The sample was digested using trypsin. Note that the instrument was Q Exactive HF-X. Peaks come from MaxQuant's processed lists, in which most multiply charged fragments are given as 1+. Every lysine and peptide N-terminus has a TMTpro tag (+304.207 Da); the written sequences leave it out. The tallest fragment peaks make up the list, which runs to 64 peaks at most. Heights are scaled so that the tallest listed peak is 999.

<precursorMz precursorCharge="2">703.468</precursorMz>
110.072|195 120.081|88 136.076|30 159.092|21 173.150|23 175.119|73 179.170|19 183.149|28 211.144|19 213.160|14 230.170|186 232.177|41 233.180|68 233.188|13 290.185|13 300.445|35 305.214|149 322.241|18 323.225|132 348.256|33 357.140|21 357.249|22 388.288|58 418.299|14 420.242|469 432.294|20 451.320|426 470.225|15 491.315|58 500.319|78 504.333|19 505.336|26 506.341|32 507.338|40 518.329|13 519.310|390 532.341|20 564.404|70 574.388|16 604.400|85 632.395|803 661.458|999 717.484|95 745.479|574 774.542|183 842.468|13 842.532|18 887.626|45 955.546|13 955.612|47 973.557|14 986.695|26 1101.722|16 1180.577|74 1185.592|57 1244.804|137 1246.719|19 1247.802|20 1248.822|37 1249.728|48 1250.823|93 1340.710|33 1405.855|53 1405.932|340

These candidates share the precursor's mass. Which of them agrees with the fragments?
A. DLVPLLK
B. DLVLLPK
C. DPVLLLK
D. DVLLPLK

Option D, DVLLPLK. Matches (b and y ions) = 8 for A, 8 for B, 6 for C and 12 for D.

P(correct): 99%
Peaks accounted for: 661.458 y3, 632.395 b3, 745.479 b4, 420.242 b1, 451.320 y1, 519.310 b2, 1405.932 precursor, 774.542 y4, 305.214 whole tag, 717.484 a4, 604.400 a3, 564.404 y2, 491.315 a2, 955.612 b6, 887.626 y5, 183.149 int LP-28, 986.695 y6, 211.144 int LP, 842.532 b5, 213.160 int VL